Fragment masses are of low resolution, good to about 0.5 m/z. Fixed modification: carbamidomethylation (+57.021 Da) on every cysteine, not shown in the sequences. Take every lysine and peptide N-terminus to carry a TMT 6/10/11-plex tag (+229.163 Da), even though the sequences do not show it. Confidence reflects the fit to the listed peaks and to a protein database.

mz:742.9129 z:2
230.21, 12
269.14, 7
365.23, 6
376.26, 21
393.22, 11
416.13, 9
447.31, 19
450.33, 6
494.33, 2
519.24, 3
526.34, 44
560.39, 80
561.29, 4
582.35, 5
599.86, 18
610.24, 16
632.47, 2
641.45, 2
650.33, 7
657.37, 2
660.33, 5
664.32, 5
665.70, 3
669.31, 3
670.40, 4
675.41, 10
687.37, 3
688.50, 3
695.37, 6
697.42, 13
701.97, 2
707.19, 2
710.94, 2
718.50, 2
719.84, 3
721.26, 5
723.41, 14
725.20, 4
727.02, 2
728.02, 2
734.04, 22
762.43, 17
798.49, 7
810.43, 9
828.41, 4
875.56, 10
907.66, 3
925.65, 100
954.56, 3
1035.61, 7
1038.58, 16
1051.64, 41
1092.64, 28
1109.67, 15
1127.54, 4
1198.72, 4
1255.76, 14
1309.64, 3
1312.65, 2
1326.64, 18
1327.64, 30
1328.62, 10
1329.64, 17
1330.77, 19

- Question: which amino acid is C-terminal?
  K, that is, lysine.

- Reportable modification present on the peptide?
  None to report.

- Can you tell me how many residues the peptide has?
  Its length is 9 residues.

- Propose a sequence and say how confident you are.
  YGCLSDIAK - 99%

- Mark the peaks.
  {"y1": 376.26, "y2": 447.31, "y3": 560.39, "y4": 675.41, "y5": 762.43, "y6": 875.56, "y7": 1035.61, "y8": 1092.64, "b1": 393.22, "b2": 450.33, "b3": 610.24, "b4": 723.41, "b5": 810.43, "b7": 1038.58, "b8": 1109.67, "y4-H2O": 657.37, "a1": 365.23, "a3": 582.35, "a4": 695.37, "prec-H2O(2+)": 734.04, "y3+i": 561.29}

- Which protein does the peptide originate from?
  Protein PBP4 (PBP4, Q07362), residues 172 to 180.